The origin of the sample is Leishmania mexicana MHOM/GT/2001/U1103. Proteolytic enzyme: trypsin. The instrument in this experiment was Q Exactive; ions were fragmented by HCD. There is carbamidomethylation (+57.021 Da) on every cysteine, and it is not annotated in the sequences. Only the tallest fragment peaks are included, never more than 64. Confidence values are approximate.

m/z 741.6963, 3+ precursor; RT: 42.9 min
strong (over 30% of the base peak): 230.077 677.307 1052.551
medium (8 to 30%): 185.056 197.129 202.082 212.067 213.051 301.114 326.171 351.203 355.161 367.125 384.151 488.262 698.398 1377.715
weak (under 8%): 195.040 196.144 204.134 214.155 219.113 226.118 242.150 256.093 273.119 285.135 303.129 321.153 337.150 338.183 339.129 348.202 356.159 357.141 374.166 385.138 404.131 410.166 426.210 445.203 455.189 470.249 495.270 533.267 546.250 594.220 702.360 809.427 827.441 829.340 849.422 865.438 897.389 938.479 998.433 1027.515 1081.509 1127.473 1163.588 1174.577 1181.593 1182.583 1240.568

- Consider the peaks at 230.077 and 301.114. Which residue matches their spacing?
  The gap comes to 71.037. The residue that fits is alanine (A), residue mass 71.037.

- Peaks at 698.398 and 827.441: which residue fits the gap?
  The gap is 129.043, which matches glutamate (E), residue mass 129.043.

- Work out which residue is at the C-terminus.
  Lysine, K.

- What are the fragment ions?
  [(204.134, "y2 +GK"), (351.203, "y3 +F"), (488.262, "y4 +H"), (698.398, "y6 +PL"), (827.441, "y7 +E"), (1052.551, "y9 +PQ"), (1181.593, "y10 +E"), (1377.715, "y12 +PV"), (230.077, "b2 +DN"), (301.114, "b3 +A"), (470.249, "y4-H2O"), (809.427, "y7-H2O"), (938.479, "y8-NH3"), (1163.588, "y10-H2O"), (212.067, "b2-H2O"), (213.051, "b2-NH3"), (384.151, "b4-H2O"), (385.138, "b4-NH3"), (455.189, "b5-H2O"), (202.082, "a2"), (273.119, "a3"), (197.129, "int PV"), (226.118, "int PQ"), (285.135, "int HF"), (303.129, "int TSN"), (326.171, "int PVE"), (337.150, "int EPQ-H2O"), (348.202, "int PLH"), (355.161, "int EPQ"), (374.166, "int ATSN"), (495.270, "int PLHF"), (702.360, "int PQEPLH")]

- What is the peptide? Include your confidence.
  {"DNATATSNAPVEPQEPLHFGK": "99%"}

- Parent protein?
  Uncharacterized protein (LMXM_09_0870, E9AMT8), residues 495 to 515.

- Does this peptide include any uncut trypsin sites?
  No missed sites.

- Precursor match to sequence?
  theoretical_mz=741.6941; error=+3.0 ppm.